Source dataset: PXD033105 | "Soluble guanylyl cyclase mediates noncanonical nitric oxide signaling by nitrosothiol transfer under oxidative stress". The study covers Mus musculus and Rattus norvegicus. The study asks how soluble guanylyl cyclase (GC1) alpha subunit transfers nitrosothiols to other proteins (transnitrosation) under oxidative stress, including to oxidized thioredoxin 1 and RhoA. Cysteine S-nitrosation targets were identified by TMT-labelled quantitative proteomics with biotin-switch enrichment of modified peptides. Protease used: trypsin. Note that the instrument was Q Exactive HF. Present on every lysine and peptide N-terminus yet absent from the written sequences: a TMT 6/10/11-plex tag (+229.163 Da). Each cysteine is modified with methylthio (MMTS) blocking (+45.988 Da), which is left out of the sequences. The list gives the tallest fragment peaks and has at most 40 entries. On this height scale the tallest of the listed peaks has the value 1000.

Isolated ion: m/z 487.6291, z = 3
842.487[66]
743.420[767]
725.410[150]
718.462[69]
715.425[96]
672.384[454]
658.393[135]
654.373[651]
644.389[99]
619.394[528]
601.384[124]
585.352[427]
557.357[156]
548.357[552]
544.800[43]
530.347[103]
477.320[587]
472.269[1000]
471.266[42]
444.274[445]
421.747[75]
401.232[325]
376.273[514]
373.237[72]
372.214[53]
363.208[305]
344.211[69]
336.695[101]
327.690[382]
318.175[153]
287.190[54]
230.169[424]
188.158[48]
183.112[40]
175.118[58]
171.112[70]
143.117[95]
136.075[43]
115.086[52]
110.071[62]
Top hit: GGGALSAVAATK, 0.99
PTMs: only the fixed ones | Molecular formula: C58[13C]8H115N15[15N]2O19 | Mass error: -7.5 ppm | Share of listed intensity explained: 83% | Bonds covered: 11 of 11 | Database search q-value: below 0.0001 | Precursor neutral mass: 1459.865 Da | Residues the ladder does not order: none
Peak identities:
internal-AV-CO: 143.117
internal-AV: 171.112
intact tag: 230.169
b1: 287.190
b2: 344.211
a3: 373.237
y1: 376.273
b3: 401.232
a4: 444.274
b4: 472.269
y2: 477.320
y3-H2O: 530.347
y3: 548.357
a5: 557.357
b5: 585.352
y4-H2O: 601.384
y4: 619.394
a6: 644.389
b6-H2O: 654.373
b6: 672.384
a7: 715.425
y5: 718.462
b7-H2O: 725.410
b7: 743.420
b8: 842.487